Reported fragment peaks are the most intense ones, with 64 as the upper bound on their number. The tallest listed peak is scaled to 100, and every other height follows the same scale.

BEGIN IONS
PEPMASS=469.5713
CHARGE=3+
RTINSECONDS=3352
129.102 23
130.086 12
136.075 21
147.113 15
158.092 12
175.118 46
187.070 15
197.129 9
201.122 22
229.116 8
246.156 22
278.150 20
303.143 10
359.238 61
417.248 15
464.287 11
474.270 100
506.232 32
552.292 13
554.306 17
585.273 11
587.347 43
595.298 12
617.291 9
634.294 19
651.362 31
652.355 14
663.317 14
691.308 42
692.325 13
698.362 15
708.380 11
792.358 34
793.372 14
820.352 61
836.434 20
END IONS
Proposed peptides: {"YRADAGGELDLAR": "very high, 99%"}
Formula: C59H95N19O21 | Theoretical neutral mass: 1405.6950 Da | Mass error: -2.1 ppm | Matched intensity: 55% | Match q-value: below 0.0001 | Observed mass: 1405.692 Da | Residues whose order the peaks leave open: Y1-D4, A5-G6, L9-D10
Fragment matches: 175.118 y1 | 246.156 y2 | 359.238 y3 | 587.347 y5 | 506.232 b4 | 634.294 b6 | 691.308 b7 | 820.352 b8 | 158.092 y1-NH3 | 303.143 b2-NH3 | 663.317 a7 | 792.358 a8 | 187.070 internal-AD | 201.122 internal-LD-CO | 229.116 internal-LD | 136.075 imm Y

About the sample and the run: This one is from Rattus norvegicus. Digest: trypsin. These spectra were measured on Q Exactive.